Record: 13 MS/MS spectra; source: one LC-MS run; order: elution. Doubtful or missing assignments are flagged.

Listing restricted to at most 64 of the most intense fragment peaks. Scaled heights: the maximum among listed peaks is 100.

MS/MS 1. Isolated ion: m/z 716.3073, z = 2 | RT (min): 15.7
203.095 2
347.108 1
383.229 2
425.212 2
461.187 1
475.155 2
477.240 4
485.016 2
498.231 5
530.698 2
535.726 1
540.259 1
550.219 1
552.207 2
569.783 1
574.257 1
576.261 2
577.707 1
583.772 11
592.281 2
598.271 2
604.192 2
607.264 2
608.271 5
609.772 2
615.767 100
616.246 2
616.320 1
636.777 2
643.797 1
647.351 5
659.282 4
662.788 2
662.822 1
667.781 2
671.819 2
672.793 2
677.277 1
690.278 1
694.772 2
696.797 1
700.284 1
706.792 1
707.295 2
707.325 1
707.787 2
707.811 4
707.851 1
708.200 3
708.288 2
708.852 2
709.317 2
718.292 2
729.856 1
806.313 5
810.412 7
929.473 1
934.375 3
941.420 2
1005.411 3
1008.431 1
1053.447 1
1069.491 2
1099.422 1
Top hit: SNPQAQM[Oxidation]M[Dioxidation]WYK
How sure: 50%
Not ruled out: SNPQAQM[Oxidation]MW[Dioxidation]YK (prob. 30%)
The fragments leave the site open.
Observed mass: 1430.600 Da
Matched peaks under the best match: 615.77 = y9^2, 806.31 = y5, 498.23 = b5, 608.27 = b6-H2O, 659.28 = y4, 1005.41 = y7, 934.38 = y6, 707.30 = p-H2O^2, 707.79 = p-NH3^2, 672.79 = y10^2, 425.21 = internal PQAQ, 607.26 = y9-NH3^2, 941.42 = y7-CH4SO

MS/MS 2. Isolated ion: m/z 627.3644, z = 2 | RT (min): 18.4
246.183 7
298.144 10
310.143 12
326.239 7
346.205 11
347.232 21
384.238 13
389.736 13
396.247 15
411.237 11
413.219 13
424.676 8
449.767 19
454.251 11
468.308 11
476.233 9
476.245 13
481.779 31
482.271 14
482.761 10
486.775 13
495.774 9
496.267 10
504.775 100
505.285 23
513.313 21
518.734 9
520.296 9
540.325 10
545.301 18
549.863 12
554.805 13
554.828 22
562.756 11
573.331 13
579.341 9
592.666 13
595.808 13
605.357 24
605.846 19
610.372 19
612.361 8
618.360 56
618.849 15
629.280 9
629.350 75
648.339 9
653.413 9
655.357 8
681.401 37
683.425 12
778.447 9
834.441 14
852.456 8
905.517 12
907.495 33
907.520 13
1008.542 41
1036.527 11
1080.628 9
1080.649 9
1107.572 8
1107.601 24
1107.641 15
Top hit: [Carbamidomethyl]-VSIRPAPETVK
How sure: 40%
Not ruled out: -
Observed mass: 1252.714 Da
Matched peaks: 504.78 = b9^2, 618.36 = p-H2O^2, 1008.54 = b9, 681.40 = b6, 907.50 = b8, 1107.60 = b10, 513.31 = b4, 347.23 = y3, 610.37 = b5, 545.30 = b10-H2O^2, 618.85 = p-NH3^2, 389.74 = b7^2, 573.33 = y5, 454.25 = b8^2, 496.27 = b9-NH3^2, 540.33 = y10-H2O^2, 495.77 = b9-H2O^2, 778.45 = b7, 246.18 = y2

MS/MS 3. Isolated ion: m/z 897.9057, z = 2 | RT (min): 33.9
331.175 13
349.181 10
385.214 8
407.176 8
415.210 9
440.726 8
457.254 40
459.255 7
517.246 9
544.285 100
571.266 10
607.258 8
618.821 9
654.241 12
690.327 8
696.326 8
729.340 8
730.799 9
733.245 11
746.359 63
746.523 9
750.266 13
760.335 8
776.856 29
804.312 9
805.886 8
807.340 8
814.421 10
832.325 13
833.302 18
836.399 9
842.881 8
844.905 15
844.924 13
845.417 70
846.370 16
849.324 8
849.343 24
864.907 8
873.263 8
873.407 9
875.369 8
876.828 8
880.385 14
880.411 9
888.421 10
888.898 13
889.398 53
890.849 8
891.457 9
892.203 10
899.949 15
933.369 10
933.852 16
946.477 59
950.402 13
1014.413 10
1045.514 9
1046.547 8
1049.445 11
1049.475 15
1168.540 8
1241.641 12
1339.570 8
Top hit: NQYDNDVTVW[Oxidation]SPQGR
How sure: 90%
Not ruled out: -
Chemical formula: C76H111N23O28
Calculated monoisotopic mass: 1793.7969 Da
Observed mass: 1793.797 Da
Matched peaks: 544.29 = y5, 845.42 = y7, 746.36 = y6, 946.48 = y8, 889.40 = p-NH3^2, 457.25 = y4, 776.86 = y13^2, 849.34 = b7, 950.40 = b8, 832.33 = b7-NH3, 888.90 = p-H2O^2, 750.27 = b6, 733.25 = b6-NH3, 1049.45 = b9, 933.37 = b8-NH3, 729.34 = y6-NH3

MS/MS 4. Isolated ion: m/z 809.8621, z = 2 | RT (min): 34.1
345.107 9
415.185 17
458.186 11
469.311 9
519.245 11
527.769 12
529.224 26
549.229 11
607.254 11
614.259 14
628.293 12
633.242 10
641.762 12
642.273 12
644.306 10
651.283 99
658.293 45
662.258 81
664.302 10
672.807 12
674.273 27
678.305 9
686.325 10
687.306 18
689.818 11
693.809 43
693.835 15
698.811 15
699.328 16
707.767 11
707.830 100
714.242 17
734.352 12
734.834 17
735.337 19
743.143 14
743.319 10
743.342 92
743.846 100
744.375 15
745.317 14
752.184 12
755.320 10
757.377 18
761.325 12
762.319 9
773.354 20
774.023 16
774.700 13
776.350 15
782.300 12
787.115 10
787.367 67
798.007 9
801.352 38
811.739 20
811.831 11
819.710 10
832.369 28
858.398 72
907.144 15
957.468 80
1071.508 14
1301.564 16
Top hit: GDRSEELAVNDDLAD
How sure: 99%
Not ruled out: -
Chemical formula: C64H103N19O30
Calculated monoisotopic mass: 1617.7118 Da
Observed mass: 1617.710 Da
Matched peaks: 707.83 = b13^2, 743.85 = b14^2 isotope, 651.28 = b12^2, 743.34 = b14^2, 662.26 = y6, 957.47 = b9, 858.40 = b8, 787.37 = b7, 801.35 = p-NH3^2, 832.37 = y8, 674.27 = b6, 735.34 = b14-NH3^2 isotope, 734.83 = b14-NH3^2, 415.19 = y4-H2O, 1301.56 = b12, 698.81 = b13-H2O^2, 1071.51 = b10, 734.35 = b14-H2O^2, 642.27 = b12-H2O^2, 761.33 = y7, 458.19 = internal NDDL, 743.32 = y7-H2O, 345.11 = internal NDD

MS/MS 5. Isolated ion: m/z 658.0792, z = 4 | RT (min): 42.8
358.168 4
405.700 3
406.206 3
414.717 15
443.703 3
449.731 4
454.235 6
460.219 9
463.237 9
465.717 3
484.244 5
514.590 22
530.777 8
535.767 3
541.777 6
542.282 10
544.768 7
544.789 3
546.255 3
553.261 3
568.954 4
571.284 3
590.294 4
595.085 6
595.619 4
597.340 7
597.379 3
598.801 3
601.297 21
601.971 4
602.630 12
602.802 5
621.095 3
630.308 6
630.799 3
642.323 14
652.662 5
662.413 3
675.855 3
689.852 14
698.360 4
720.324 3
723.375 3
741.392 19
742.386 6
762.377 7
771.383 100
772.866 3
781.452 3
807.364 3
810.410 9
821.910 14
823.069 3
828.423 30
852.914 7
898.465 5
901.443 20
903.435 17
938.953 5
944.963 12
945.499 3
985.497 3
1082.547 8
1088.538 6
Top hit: SKGGPGSAVSPYPTFNPSSDVEALHK
How sure: 90%
Not ruled out: -
Chemical formula: C116H177N31O39
Calculated monoisotopic mass: 2628.2820 Da
Observed mass: 2628.288 Da
Matched peaks: 771.38 = y14^2, 828.42 = b10, 514.59 = y14^3, 601.30 = y16^3, 901.44 = y16^2, 741.39 = b9, 414.72 = b10^2, 642.32 = b8, 944.96 = y17^2, 810.41 = b10-H2O, 460.22 = internal PTFN, 463.24 = b11^2, 1082.55 = y10, 762.38 = y14-H2O^2, 852.91 = y15^2, 544.77 = b12^2, 597.34 = y5, 1088.54 = b12, 541.78 = y10^2, 454.24 = b11-H2O^2, 630.31 = y17^3, 898.47 = y8, 590.29 = y11-NH3^2, 568.95 = y15^3, 449.73 = y8^2, 406.21 = b10-NH3^2, 985.50 = y9, 535.77 = b12-H2O^2, 723.38 = b9-H2O, 598.80 = y11^2, 571.28 = b7

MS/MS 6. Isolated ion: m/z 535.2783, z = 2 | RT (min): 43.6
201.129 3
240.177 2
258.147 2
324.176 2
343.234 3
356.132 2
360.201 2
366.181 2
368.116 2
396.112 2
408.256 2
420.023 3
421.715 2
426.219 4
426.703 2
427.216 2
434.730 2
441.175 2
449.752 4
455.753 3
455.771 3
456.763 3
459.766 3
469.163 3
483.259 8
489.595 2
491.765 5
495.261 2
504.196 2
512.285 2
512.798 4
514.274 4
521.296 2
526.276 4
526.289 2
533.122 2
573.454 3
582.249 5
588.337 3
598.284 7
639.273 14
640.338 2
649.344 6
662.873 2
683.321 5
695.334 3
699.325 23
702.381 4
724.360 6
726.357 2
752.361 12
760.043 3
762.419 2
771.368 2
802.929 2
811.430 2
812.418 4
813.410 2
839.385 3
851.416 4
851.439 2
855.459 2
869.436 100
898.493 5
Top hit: SLGLTDDHIV
How sure: 99%
Not ruled out: -
Chemical formula: C46H76N12O17
Calculated monoisotopic mass: 1068.5451 Da
Observed mass: 1068.542 Da
Matched peaks: 869.44 = y8, 699.33 = y6, 483.26 = y4, 598.28 = y5, 491.77 = y9^2, 526.28 = p-H2O^2, 851.42 = y8-H2O, 426.22 = y8-H2O^2, 812.42 = y7, 839.39 = b8, 258.15 = b3, 366.18 = internal DHI

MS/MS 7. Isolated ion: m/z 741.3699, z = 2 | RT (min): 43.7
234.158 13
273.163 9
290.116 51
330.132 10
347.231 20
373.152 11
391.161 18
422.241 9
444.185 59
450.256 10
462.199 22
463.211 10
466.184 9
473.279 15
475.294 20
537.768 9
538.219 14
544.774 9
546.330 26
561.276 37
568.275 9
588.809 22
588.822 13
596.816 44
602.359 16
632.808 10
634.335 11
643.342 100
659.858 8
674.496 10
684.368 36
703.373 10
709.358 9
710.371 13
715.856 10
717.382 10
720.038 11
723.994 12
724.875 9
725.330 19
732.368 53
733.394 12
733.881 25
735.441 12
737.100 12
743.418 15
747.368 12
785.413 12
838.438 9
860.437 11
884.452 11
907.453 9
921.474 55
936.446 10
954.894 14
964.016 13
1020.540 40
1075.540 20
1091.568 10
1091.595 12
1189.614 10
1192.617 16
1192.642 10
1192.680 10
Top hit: SW[Oxidation]TAVEM[Oxidation]VAQISK
How sure: 75%
Not ruled out: -
Observed mass: 1480.725 Da
Matched peaks: 444.19 = b4-H2O, 921.47 = y8, 732.37 = p-H2O^2, 290.12 = b2, 596.82 = y11^2, 1020.54 = y9, 561.28 = b5, 546.33 = y5, 462.20 = b4, 347.23 = y3, 475.29 = y4, 391.16 = b3, 1192.62 = y11, 373.15 = b3-H2O, 1091.57 = y10, 537.77 = y10-NH3^2

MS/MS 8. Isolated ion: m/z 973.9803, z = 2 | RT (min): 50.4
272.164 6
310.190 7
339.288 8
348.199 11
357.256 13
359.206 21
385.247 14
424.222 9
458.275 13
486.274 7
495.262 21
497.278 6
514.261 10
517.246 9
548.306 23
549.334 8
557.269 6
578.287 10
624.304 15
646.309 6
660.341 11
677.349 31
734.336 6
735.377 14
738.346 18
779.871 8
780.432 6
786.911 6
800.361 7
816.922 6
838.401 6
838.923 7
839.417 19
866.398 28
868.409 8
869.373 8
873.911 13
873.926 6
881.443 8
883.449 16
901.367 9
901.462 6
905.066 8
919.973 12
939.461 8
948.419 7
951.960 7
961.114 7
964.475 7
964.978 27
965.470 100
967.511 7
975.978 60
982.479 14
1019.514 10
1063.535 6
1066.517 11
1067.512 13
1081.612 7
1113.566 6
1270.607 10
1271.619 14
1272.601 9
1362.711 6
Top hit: VTALYEGFTVQNEANKY
How sure: 99%
Not ruled out: -
Chemical formula: C88H131N21O29
Calculated monoisotopic mass: 1945.9422 Da
Observed mass: 1945.946 Da
Matched peaks: 965.47 = y8, 677.35 = b6, 866.40 = y7, 964.98 = p-H2O^2, 548.31 = b5, 495.26 = y4, 738.35 = y6, 883.45 = b16^2, 624.30 = y5, 1271.62 = y11 isotope, 982.48 = b9, 385.25 = b4, 1067.51 = y9 isotope, 1066.52 = y9, 1270.61 = y11, 424.22 = y3, 881.44 = b8, 964.48 = b9-H2O, 272.16 = b3, 873.93 = y15^2, 1063.54 = b10-H2O, 838.40 = y14^2

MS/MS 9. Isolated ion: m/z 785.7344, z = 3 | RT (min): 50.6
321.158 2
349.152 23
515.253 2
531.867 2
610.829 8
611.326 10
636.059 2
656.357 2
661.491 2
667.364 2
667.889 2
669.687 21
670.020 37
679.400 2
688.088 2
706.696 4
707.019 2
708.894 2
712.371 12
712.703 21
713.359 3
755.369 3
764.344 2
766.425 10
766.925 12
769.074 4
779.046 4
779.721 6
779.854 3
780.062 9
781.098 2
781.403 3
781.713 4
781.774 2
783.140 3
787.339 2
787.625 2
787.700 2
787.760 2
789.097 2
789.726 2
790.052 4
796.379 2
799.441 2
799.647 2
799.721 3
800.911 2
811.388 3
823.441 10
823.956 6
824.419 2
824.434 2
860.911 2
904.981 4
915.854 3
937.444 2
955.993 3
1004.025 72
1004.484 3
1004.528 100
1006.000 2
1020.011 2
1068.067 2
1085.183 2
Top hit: GYQPTYNPTLPYHNPIPGGLR
How sure: 75%
Not ruled out: -
Observed mass: 2354.181 Da
Matched peaks: 1004.53 = y18^2 isotope, 1004.03 = y18^2, 670.02 = y18^3 isotope, 349.15 = b3, 712.70 = y19^3 isotope, 669.69 = y18^3, 712.37 = y19^3, 766.93 = y14^2 isotope, 823.44 = y15^2, 611.33 = y11^2 isotope, 766.43 = y14^2, 780.06 = p-NH3^3, 610.83 = y11^2, 779.72 = p-H2O^3, 904.98 = y16^2, 667.36 = y12^2, 1006.00 = b18^2, 1068.07 = y19^2, 708.89 = y13-H2O^2, 321.16 = a3

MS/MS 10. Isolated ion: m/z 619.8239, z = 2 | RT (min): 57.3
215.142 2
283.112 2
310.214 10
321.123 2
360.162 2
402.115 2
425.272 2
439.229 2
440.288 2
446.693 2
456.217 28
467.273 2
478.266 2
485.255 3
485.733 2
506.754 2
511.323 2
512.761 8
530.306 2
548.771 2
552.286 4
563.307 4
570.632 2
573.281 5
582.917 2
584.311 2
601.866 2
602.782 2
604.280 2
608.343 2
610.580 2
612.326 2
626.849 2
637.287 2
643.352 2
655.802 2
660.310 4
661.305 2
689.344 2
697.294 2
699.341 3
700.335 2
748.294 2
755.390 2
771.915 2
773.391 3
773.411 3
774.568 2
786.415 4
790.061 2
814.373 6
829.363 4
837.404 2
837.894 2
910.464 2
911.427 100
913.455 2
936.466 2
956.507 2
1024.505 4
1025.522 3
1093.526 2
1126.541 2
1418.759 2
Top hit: ITIPN[Deamidated]FSGNFK
How sure: 80%
Not ruled out: ITIPNFSGN[Deamidated]FK (prob. 10%)
The fragments leave the site open.
Observed mass: 1237.633 Da
Matched peaks under the best match: 911.43 = y8, 456.22 = y8^2, 310.21 = b3-H2O, 512.76 = y9^2, 814.37 = y7, 1024.51 = y9, 552.29 = y5, 699.34 = y6, 215.14 = b2, 425.27 = b4

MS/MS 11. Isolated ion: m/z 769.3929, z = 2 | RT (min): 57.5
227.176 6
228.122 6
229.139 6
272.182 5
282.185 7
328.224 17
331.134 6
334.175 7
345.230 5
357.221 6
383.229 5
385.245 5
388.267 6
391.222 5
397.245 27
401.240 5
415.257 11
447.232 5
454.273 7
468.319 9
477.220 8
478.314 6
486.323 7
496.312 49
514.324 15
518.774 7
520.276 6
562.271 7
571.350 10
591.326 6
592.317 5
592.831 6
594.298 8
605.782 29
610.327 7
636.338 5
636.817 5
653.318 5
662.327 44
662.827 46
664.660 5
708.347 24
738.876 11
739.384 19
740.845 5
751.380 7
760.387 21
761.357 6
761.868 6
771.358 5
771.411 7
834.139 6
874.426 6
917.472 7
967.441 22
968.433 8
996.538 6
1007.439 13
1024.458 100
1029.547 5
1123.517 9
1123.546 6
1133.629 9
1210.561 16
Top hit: TLLSVGGW[Oxidation]NFGSQR
How sure: 75%
Not ruled out: -
Observed mass: 1536.771 Da
Matched peaks: 1024.46 = y9, 496.31 = b5-H2O, 662.83 = y12^2 isotope, 662.33 = y12^2, 605.78 = y11^2, 397.25 = b4-H2O, 708.35 = y6, 967.44 = y8, 760.39 = p-H2O^2, 328.22 = b3, 1210.56 = y11, 514.32 = b5, 1007.44 = y9-NH3, 415.26 = b4, 571.35 = b6, 1123.52 = y10, 594.30 = y5, 562.27 = y10^2, 227.18 = internal LL, 447.23 = y4, 653.32 = y12-H2O^2

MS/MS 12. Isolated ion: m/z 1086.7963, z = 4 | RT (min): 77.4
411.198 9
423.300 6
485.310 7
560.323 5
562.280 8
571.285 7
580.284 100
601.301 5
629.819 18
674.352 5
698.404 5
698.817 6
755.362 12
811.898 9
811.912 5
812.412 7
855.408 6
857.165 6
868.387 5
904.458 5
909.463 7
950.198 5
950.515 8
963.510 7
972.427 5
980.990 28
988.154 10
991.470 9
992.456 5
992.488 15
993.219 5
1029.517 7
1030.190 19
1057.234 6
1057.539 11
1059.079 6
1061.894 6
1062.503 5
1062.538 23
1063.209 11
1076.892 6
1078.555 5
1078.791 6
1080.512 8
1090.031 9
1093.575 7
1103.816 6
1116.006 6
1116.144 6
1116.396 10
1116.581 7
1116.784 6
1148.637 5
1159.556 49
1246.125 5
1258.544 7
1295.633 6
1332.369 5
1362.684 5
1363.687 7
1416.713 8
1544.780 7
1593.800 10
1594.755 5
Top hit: ILDDLSPHDQFDLISFSSEATTW[Oxidation]KPLLVPASTENVNEAK
How sure: 30%
Not ruled out: -
Observed mass: 4343.156 Da
Matched peaks: 580.28 = y11^2, 1159.56 = y11, 1062.54 = b28^3, 629.82 = y12^2, 755.36 = b13^2, 991.47 = y9, 1080.51 = b19^2, 812.41 = b14^2 isotope, 1029.52 = b27^3, 571.29 = y11-H2O^2, 698.82 = b12^2, 423.30 = internal PLLV, 674.35 = y6, 811.91 = b14^2, 1062.50 = y10

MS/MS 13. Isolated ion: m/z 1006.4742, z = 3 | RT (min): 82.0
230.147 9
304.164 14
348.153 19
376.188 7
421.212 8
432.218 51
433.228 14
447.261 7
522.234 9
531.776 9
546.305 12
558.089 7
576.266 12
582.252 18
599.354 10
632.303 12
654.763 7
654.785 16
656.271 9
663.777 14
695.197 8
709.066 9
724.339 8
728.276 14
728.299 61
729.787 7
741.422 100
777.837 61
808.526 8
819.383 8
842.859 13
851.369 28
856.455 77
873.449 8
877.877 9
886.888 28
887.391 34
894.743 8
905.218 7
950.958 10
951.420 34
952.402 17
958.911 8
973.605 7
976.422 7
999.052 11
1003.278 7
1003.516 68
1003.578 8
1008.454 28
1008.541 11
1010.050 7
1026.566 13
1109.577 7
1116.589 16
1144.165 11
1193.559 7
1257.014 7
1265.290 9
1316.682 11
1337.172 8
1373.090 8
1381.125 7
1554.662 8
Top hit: unassigned
Observed mass: 3016.401 Da

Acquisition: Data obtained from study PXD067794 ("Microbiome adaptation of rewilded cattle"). Sample organism: Bos taurus. The study examines the gut microbiome of a herd of rewilded cattle foraging on forest plants, grasses and seaweeds, using metagenomics, metaproteomics and plant DNA sequencing. Faecal samples from one collection period were analysed by metaproteomics to see which forages are digested and how microbial functions look. Experimental condition: material: feces; setting: rewilded free-ranging herd, forest and coastal foraging; extract: microbial cell protein, in-gel tryptic digest. The proteins had been digested by trypsin. Which instrument? timsTOF Pro.